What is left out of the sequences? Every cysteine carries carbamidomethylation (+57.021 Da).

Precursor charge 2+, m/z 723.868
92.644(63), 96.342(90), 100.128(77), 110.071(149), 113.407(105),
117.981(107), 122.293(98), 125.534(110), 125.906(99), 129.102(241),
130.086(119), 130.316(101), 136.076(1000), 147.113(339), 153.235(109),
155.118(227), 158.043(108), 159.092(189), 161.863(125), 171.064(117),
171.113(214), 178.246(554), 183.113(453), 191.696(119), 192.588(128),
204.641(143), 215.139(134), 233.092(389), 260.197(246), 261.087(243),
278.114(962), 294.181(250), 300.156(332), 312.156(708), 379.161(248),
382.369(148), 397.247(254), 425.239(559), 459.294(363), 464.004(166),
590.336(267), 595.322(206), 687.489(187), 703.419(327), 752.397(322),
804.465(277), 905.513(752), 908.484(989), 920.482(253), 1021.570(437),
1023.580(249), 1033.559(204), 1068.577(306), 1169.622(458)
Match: YNTYTTLMAQLK
Match confidence: secure
Mods: none | Calculated monoisotopic mass: 1445.7225 Da | Bonds covered: 9 of 11 | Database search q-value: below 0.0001 | Residues whose order the peaks leave open: Y1-N2, A9-Q10
Annotation: y1-H2O (129.102), y1-NH3 (130.086), imm(Y) (136.076), y1 (147.113), y2 (260.197), b2-NH3 (261.087), b2 (278.114), b3 (379.161), y4 (459.294), y5 (590.336), y6 (703.419), y7 (804.465), y8 (905.513), y9 (1068.577), y10 (1169.622)

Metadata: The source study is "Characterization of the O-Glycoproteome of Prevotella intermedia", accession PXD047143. The sample derives from Prevotella intermedia ATCC 25611 = DSM 20706. Conditions of this sample: strain: ATCC 25611. Protease: trypsin. The data come from Orbitrap Fusion Lumos.